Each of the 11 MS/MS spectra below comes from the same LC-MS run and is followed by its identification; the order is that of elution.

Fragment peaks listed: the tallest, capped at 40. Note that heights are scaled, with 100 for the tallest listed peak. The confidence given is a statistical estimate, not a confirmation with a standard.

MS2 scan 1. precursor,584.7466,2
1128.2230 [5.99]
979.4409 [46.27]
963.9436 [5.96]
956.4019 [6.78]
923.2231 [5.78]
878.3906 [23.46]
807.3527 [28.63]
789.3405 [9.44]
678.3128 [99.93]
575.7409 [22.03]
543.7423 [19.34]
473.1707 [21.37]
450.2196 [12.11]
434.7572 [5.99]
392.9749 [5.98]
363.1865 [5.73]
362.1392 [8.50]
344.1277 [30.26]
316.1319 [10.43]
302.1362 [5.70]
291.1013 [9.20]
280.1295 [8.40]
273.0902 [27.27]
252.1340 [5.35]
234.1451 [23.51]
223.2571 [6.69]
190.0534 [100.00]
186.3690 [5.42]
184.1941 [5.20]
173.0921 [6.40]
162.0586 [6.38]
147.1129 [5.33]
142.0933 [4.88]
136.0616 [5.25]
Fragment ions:
- y1, 147.1129
- y2, 234.1451
- y3, 363.1865
- y4, 450.2196
- y6, 678.3128
- y7, 807.3527
- y8, 878.3906
- y9, 979.4409
- b1, 190.0534
- b2, 291.1013
- b3, 362.1392
- y7-H2O, 789.3405
- b2-H2O, 273.0902
- b3-H2O, 344.1277
- b4-H2O, 473.1707
- a1, 162.0586
- p-H2O^2, 575.7409
- int(TA), 173.0921
- int(TAE), 302.1362
- int(PMS), 316.1319
Sequence: (ac)-M(ox)TAEPMSESK
Match confidence: almost certain, 99%

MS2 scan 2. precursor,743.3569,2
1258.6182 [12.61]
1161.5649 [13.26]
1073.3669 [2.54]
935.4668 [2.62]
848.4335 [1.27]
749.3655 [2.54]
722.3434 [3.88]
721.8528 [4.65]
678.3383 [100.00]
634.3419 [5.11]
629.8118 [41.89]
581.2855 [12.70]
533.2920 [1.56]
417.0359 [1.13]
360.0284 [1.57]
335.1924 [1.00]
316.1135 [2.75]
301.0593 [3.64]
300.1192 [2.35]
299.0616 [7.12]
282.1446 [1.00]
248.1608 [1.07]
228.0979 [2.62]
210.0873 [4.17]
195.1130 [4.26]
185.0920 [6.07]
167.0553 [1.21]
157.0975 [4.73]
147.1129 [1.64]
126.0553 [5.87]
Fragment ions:
- y1, 147.1129
- y2, 248.1608
- y3, 335.1924
- y5, 533.2920
- y6, 634.3419
- y7, 749.3655
- y8, 848.4335
- y9, 935.4668
- y11, 1161.5649
- y11^2, 581.2855
- y12, 1258.6182
- y12^2, 629.8118
- y13^2, 678.3383
- b2, 228.0979
- b2-H2O, 210.0873
- int(PP), 195.1130
Sequence: (carb)-SPPPESVDTPTSTK
Match confidence: almost certain, 99%

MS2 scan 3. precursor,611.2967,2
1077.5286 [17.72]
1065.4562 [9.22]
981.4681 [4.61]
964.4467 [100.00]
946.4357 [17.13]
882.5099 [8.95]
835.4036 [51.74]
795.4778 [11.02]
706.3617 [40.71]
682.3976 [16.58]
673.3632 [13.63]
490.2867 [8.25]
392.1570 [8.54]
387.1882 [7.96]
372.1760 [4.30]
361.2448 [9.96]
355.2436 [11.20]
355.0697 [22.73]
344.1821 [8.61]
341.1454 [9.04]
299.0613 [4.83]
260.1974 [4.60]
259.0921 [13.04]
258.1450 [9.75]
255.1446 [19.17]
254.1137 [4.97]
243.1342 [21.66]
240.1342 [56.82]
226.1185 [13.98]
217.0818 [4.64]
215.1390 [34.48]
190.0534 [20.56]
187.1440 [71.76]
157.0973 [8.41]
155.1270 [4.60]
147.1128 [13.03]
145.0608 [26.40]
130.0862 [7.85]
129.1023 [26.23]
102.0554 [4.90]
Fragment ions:
- y1, 147.1128
- y2, 260.1974
- y3, 361.2448
- y4, 490.2867
- y6, 706.3617
- y7, 835.4036
- y8, 964.4467
- y9, 1077.5286
- b1, 145.0608
- b2, 258.1450
- b3, 387.1882
- y1-H2O, 129.1023
- y1-NH3, 130.0862
- y8-H2O, 946.4357
- b2-H2O, 240.1342
- int(TL-CO), 187.1440
- int(TL), 215.1390
- int(ES), 217.0818
- int(IE), 243.1342
- int(EE), 259.0921
- int(ETL), 344.1821
- int(IEE), 372.1760
- E immonium, 102.0554
Sequence: (carb)-TIEESEETLK
Match confidence: almost certain, 99%

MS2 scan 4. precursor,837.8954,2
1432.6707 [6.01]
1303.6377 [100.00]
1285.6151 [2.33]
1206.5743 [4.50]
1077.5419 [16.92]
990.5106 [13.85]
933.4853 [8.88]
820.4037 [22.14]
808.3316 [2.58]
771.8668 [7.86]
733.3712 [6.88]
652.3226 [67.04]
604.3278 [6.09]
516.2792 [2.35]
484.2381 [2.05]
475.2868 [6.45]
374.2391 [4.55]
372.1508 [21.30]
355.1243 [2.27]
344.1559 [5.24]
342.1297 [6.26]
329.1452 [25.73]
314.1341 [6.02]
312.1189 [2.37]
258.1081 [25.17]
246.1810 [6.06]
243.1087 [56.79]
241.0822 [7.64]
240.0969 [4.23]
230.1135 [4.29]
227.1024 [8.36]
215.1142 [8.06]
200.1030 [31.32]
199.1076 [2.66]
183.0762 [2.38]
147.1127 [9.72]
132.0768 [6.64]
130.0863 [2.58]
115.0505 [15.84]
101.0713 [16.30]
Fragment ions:
- y1, 147.1127
- y2, 246.1810
- y3, 374.2391
- y4, 475.2868
- y5, 604.3278
- y6, 733.3712
- y7, 820.4037
- y8, 933.4853
- y9, 990.5106
- y10, 1077.5419
- y11, 1206.5743
- y12, 1303.6377
- y12^2, 652.3226
- y13, 1432.6707
- b1, 115.0505
- b2, 243.1087
- b3, 372.1508
- y1-NH3, 130.0863
- y12-H2O, 1285.6151
- y14-H2O^2, 771.8668
- b3-NH3, 355.1243
- a2, 215.1142
- a3, 344.1559
- int(EP-CO), 199.1076
- int(EP), 227.1024
- int(TQ), 230.1135
- int(QE-H2O), 240.0969
- int(QE), 258.1081
- int(PES), 314.1341
- int(PESGL), 484.2381
- Q immonium, 101.0713
Sequence: (carb)-AQEPESGLSEETQVK
Match confidence: almost certain, 99%

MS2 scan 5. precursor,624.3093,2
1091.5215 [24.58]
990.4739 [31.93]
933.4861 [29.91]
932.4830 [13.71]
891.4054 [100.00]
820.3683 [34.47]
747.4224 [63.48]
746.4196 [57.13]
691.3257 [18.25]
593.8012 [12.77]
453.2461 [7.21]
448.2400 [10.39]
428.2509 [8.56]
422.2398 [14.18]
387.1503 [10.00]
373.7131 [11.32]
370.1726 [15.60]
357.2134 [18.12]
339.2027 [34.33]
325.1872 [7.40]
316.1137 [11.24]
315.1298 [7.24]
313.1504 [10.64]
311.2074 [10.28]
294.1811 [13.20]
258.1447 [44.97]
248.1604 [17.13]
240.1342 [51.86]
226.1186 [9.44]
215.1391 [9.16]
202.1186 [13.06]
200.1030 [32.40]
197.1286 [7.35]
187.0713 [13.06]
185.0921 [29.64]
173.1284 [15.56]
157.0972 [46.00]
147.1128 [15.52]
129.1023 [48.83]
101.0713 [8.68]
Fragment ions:
- y1, 147.1128
- y2, 248.1604
- y4, 448.2400
- y6, 691.3257
- y7, 820.3683
- y8, 891.4054
- y9, 990.4739
- y10, 1091.5215
- b1, 157.0972
- b2, 258.1447
- b3, 357.2134
- b4, 428.2509
- b2-H2O, 240.1342
- b3-H2O, 339.2027
- a1, 129.1023
- int(AEN), 315.1298
Sequence: (carb)-LTVAENEAETK
Match confidence: almost certain, 99%

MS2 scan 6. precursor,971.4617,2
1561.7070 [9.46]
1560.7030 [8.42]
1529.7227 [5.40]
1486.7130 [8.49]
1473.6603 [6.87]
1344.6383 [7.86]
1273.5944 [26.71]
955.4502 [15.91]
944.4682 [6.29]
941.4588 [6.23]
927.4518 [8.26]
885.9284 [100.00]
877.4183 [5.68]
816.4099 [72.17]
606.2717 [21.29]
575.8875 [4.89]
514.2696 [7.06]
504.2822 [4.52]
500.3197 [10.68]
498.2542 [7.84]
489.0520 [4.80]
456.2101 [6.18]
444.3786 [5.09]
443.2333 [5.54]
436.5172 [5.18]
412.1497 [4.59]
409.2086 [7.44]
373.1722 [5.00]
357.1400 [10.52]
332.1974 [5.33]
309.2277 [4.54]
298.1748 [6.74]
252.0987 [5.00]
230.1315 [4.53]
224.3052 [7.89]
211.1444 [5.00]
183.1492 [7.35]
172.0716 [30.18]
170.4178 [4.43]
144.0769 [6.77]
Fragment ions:
- y6, 606.2717
- y8, 816.4099
- y9, 944.4682
- y12, 1273.5944
- y13, 1344.6383
- y15, 1560.7030
- y17^2, 885.9284
- b1, 172.0716
- y17-NH3^2, 877.4183
- b2-NH3, 252.0987
- a1, 144.0769
- int(PL-CO), 183.1492
- int(PL), 211.1444
- int(PLS), 298.1748
- int(PLSEA), 498.2542
- y15 isotope, 1561.7070
Sequence: (carb)-QPLSEASNQQPLSGGEEK
Match confidence: highly likely, 90%

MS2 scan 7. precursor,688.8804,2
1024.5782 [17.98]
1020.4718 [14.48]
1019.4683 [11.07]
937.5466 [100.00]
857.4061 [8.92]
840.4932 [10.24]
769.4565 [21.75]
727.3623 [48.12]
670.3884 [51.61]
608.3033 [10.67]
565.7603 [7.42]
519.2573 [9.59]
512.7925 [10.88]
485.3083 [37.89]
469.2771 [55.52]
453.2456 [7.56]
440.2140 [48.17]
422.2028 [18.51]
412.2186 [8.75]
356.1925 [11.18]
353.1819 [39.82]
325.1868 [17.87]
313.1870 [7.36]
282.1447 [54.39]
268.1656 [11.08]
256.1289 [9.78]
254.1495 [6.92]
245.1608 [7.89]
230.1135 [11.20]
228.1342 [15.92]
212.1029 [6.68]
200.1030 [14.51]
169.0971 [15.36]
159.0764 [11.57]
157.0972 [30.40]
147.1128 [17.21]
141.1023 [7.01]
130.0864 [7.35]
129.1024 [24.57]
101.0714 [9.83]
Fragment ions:
- y1, 147.1128
- y4, 485.3083
- y6, 670.3884
- y7, 769.4565
- y8, 840.4932
- y9, 937.5466
- y9^2, 469.2771
- y10, 1024.5782
- y10^2, 512.7925
- b3, 282.1447
- b4, 353.1819
- b5, 440.2140
- b7, 608.3033
- y1-H2O, 129.1024
- y1-NH3, 130.0864
- b5-H2O, 422.2028
- b6-H2O, 519.2573
- a3, 254.1495
- a4, 325.1868
- a5, 412.2186
- int(PA-CO), 141.1023
- int(VG), 157.0972
- int(AS), 159.0764
- int(PA), 169.0971
- int(AAS-H2O), 212.1029
- int(AVG), 228.1342
- int(AAS), 230.1135
- int(ASP), 256.1289
- int(PAV), 268.1656
- int(AVGQ), 356.1925
- int(PAVGQ), 453.2456
- Q immonium, 101.0714
Sequence: (pyro)-QVAASPAVGQPLQK
Match confidence: almost certain, 99%

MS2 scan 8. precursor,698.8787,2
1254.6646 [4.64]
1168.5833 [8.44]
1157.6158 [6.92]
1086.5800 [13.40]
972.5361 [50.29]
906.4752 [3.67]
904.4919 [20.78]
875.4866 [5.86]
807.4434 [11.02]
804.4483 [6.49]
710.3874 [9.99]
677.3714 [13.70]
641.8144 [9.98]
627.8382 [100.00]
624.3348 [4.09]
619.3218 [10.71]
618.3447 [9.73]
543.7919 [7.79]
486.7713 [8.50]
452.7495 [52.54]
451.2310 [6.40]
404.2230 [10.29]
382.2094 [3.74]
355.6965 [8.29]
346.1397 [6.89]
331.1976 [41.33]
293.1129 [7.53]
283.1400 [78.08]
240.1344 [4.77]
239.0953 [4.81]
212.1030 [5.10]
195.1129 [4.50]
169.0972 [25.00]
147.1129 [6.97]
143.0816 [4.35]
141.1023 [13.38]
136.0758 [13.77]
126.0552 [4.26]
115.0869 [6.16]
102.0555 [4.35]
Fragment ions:
- y1, 147.1129
- y3, 331.1976
- y6, 618.3447
- y8, 804.4483
- y9, 875.4866
- y10, 972.5361
- y10^2, 486.7713
- y11, 1086.5800
- y11^2, 543.7919
- y12, 1157.6158
- y13, 1254.6646
- y13^2, 627.8382
- b1, 143.0816
- b2, 240.1344
- y13-NH3^2, 619.3218
- a1, 115.0869
- int(PA-CO), 141.1023
- int(PA), 169.0972
- int(NP), 212.1030
- int(PAN), 283.1400
- int(PANPA), 451.2310
Sequence: (carb)-VPANPASVSTVPSK
Match confidence: almost certain, 99%

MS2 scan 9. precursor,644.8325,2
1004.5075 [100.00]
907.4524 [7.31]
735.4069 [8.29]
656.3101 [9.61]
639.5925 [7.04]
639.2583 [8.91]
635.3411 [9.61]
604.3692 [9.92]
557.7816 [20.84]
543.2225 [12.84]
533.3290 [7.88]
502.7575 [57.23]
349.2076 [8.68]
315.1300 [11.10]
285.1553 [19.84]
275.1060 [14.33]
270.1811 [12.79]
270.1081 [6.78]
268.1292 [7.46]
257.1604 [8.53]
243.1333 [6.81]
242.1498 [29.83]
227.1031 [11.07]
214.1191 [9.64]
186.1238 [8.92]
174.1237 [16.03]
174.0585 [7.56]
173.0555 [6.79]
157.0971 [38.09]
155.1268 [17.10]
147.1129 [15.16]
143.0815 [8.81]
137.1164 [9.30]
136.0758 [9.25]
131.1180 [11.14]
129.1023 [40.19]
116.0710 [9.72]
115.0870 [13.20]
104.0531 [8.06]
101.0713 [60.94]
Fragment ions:
- y1, 147.1129
- y3, 349.2076
- y5, 533.3290
- y6, 604.3692
- y7, 735.4069
- y9, 907.4524
- y10, 1004.5075
- y10^2, 502.7575
- b1, 157.0971
- b2, 285.1553
- y11-H2O^2, 557.7816
- b2-NH3, 268.1292
- a1, 129.1023
- a2, 257.1604
- int(AA-CO), 115.0870
- int(AA), 143.0815
- int(GD), 173.0555
- int(PGD), 270.1081
- int(PGDMAA), 543.2225
- Q immonium, 101.0713
- M immonium, 104.0531
Sequence: (carb)-LQPGDMAAITTK
Match confidence: almost certain, 99%

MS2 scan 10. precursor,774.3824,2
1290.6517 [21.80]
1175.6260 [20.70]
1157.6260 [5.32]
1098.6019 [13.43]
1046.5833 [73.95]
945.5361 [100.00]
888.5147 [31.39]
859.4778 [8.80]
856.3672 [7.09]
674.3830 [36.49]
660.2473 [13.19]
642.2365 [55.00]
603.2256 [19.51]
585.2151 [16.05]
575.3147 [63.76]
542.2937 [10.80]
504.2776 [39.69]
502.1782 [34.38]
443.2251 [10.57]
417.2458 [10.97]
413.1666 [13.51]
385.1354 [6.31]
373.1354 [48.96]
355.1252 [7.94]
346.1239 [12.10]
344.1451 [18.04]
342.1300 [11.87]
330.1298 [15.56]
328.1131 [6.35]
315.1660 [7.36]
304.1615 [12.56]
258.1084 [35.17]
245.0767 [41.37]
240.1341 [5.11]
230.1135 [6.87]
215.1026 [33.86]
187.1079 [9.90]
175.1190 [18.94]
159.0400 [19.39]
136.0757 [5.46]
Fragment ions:
- y1, 175.1190
- y2, 304.1615
- y3, 417.2458
- y4, 504.2776
- y5, 575.3147
- y6, 674.3830
- y8, 888.5147
- y9, 945.5361
- y10, 1046.5833
- y11, 1175.6260
- y12, 1290.6517
- b1, 159.0400
- b2, 258.1084
- b3, 373.1354
- b4, 502.1782
- b5, 603.2256
- b6, 660.2473
- y11-H2O, 1157.6260
- b3-H2O, 355.1252
- b5-H2O, 585.2151
- b6-H2O, 642.2365
- b8-H2O, 856.3672
- a2, 230.1135
- int(VD-CO), 187.1079
- int(VD), 215.1026
- int(DE), 245.0767
- int(DET-H2O), 328.1131
- int(VDE), 344.1451
- int(DET), 346.1239
Sequence: (carb)-DVDETGITVASLER
Match confidence: almost certain, 99%

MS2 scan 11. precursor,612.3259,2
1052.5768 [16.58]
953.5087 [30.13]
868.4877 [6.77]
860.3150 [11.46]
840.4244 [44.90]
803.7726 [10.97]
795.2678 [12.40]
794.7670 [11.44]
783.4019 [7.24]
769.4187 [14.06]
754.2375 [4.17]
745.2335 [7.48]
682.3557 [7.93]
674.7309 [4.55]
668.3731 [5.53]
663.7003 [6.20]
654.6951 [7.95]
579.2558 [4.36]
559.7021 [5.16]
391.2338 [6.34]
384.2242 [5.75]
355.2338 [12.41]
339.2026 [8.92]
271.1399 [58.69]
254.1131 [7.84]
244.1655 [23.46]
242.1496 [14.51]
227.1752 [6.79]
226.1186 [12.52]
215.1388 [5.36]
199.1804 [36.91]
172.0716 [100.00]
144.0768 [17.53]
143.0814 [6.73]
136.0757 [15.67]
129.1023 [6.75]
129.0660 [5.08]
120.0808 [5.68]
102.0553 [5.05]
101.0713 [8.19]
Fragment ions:
- y2, 244.1655
- y3, 391.2338
- y6, 682.3557
- y7, 783.4019
- y8, 840.4244
- y9, 953.5087
- y10, 1052.5768
- b1, 172.0716
- b2, 271.1399
- b3, 384.2242
- y1-H2O, 129.1023
- b2-NH3, 254.1131
- a1, 144.0768
- Q immonium, 101.0713
- F immonium, 120.0808
Sequence: (carb)-QVIGTGSFFPK
Match confidence: almost certain, 99%

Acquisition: Organism of origin: Homo sapiens. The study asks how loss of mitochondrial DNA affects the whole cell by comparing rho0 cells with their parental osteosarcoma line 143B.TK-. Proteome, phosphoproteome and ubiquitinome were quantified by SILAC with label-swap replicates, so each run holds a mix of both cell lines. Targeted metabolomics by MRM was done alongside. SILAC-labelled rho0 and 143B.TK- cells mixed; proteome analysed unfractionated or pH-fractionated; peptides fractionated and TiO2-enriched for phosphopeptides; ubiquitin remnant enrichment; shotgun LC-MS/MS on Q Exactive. Recorded for this sample: material: cells; strain: 143B.TK- and its rho0 derivative (mixed); method: SILAC labelling, Q Exactive; silac mix: rho0 cells versus parental 143B.TK- cells. The digestion used trypsin. Peptides were fragmented with HCD.